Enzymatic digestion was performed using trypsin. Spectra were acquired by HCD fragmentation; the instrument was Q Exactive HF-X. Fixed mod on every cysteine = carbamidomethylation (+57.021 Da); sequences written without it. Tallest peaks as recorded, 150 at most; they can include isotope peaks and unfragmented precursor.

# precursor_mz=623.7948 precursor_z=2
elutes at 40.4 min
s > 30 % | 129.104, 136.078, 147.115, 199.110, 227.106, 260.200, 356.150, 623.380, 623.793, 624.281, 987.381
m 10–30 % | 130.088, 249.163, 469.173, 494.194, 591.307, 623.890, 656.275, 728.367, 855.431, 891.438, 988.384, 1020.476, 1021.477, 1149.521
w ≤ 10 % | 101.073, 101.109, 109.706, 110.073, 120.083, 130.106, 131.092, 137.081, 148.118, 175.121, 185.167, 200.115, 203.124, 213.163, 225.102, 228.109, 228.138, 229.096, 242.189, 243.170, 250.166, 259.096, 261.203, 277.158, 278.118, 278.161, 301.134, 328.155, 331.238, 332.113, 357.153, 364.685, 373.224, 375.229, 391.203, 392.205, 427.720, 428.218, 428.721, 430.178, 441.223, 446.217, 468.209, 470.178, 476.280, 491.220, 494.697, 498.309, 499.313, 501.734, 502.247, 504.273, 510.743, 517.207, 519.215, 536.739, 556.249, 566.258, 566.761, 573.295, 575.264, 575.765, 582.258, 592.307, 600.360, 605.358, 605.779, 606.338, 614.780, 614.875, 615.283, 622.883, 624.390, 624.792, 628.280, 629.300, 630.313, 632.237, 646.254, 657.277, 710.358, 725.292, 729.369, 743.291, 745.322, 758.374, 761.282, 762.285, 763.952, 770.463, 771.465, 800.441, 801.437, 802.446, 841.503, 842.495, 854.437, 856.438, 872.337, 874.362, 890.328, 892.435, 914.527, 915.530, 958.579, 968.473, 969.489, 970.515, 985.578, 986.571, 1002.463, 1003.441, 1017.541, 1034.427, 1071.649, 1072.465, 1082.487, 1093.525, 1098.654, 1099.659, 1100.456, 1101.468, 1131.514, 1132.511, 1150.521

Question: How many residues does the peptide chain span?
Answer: 10 amino acid residues.

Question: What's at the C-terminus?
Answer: Lysine, written K.

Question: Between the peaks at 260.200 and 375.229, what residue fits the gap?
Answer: The difference is 115.029, which corresponds to aspartate (D), residue mass 115.027.

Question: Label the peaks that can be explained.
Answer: y1 +K (147.115) | y2 +L (260.200) | y3 +D (375.229) | y4 +E (504.273) | y5 +S (591.307) | y6 +H (728.367) | y6++ (364.685) | y7 +Y (891.438) | y7++ (446.217) | y8 +E (1020.476) | y8++ (510.743) | y9 +E (1149.521) | y9++ (575.264) | b2 +PE (227.106) | b3 +E (356.150) | b4 +Y (519.215) | b5 +H (656.275) | b8 +SED (987.381) | b8++ (494.194) | y1-H2O (129.104) | y1-NH3 (130.088) | y2-H2O (242.189) | y5-H2O (573.295) | y6-H2O (710.358) | y8-H2O (1002.463) | y8-NH3 (1003.441) | y8-H2O++ (501.734) | y9-H2O (1131.514) | y9-H2O++ (566.258) | b6-H2O (725.292) | a2 (199.110) | a3 (328.155) | a4 (491.220) | a5 (628.280) | precursor-H2O++ (614.780) | precursor++ (623.793) | internal HS (225.102) | internal EE (259.096) | internal YH (301.134) | internal SED (332.113) | internal EYH (430.178) | internal HSED (469.173) | internal EYHS (517.207) | immonium K (101.109) | immonium H (110.073) | immonium Y (136.078) | y1-H2O iso1 (130.106) | y1-NH3 iso1 (131.092) | immonium Y iso1 (137.081) | y1 iso1 (148.118) | a2 iso1 (200.115) | b2 iso1 (228.109) | y2 iso1 (261.203) | b3 iso1 (357.153) | internal HSED iso1 (470.178) | b8++ iso1 (494.697) | y9-H2O++ iso1 (566.761) | y9++ iso1 (575.765) | y5 iso1 (592.307) | precursor-H2O++ iso1 (615.283) | b5 iso1 (657.277) | y6 iso1 (729.369) | y7 iso1 (892.435) | b8 iso1 (988.384) | y8 iso1 (1021.477) | y9-H2O iso1 (1132.511) | y9 iso1 (1150.521)

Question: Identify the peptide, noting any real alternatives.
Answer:
1. PEEYHSEDLK, high

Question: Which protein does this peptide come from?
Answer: Trigger factor (tig, A0A4R9CHU2, Carnobacterium divergens), residues 219 to 228; the same sequence is also encoded elsewhere (other genes: 1).

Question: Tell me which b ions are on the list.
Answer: b2, b3, b4, b5 and b8.

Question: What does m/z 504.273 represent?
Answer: At m/z 504.273: y4, corresponding to the last 4 residues (EDLK), charge 1+.

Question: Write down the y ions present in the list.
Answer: y1, y2, y3, y4, y5, y6, y7, y8 and y9.